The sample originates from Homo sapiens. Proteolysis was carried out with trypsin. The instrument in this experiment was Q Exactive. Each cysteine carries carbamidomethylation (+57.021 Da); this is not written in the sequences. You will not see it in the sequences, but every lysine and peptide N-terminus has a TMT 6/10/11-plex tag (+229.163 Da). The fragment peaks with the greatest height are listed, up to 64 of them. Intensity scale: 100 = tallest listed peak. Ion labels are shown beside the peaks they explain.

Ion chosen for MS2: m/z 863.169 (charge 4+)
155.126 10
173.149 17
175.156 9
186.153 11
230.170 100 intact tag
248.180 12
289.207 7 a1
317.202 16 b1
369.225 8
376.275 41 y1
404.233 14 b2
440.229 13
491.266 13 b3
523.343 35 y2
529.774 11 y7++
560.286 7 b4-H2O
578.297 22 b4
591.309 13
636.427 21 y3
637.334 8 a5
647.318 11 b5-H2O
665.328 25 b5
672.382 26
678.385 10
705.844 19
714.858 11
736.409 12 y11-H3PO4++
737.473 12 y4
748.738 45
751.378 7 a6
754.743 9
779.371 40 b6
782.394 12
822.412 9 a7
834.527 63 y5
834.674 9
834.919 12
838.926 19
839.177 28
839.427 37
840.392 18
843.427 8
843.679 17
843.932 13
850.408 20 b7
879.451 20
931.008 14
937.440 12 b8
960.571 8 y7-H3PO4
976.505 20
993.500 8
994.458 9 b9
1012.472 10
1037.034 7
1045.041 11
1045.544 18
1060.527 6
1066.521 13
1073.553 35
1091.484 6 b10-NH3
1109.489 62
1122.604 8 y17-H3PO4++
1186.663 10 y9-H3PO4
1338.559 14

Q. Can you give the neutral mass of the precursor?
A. The m/z less the proton mass (1.00728), all multiplied by 4, is 3448.647 Da.

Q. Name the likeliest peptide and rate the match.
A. SSSSSNASGNGGDGKEERPEGS(+79.97)PTLFK
Confidence in the match: good

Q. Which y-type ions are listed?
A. y1, y2, y3, y4, y5 and y7.

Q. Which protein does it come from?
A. Retinoic acid-induced protein 1 (RAI1, Q7Z5J4), residues 1245 to 1271.

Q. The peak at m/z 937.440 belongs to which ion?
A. At m/z 937.440 the ion is b8, which denotes the first 8 residues (SSSSSNAS), charge 1+.